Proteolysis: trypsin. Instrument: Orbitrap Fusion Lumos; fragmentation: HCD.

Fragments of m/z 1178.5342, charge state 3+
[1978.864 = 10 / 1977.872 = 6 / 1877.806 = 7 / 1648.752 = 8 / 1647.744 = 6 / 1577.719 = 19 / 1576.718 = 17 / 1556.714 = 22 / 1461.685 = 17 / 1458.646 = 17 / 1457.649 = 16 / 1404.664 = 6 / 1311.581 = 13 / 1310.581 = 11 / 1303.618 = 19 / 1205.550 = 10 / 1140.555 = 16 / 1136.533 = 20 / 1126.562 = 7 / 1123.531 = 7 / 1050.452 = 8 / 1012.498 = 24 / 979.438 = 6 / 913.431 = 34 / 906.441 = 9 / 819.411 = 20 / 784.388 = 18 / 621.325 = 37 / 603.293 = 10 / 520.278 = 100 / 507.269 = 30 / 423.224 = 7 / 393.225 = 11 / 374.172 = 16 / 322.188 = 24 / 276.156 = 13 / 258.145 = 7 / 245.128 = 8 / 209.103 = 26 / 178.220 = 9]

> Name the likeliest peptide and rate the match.
AHIANPSGASTEC[Propionamide]FVTDNADGTYQVEYTPFEK, probability 90%

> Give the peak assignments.
276.156 (y2); 423.224 (y3); 520.278 (y4); 621.325 (y5); 784.388 (y6); 913.431 (y7); 1012.498 (y8); 1140.555 (y9); 1303.618 (y10); 1404.664 (y11); 1461.685 (y12); 1576.718 (y13); 1647.744 (y14); 1977.872 (y17); 209.103 (b2); 322.188 (b3); 393.225 (b4); 507.269 (b5); 819.411 (b9); 906.441 (b10); 1136.533 (b12); 1310.581 (b13); 1457.649 (b14); 1556.714 (b15); 979.438 (b19^2); 258.145 (y2-18); 1123.531 (y9-17); 245.128 (PF internal); 374.172 (PFE internal); 1311.581 (b13+i); 1458.646 (b14+i); 1577.719 (y13+i); 1648.752 (y14+i); 1978.864 (y17+i)

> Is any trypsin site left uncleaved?
No.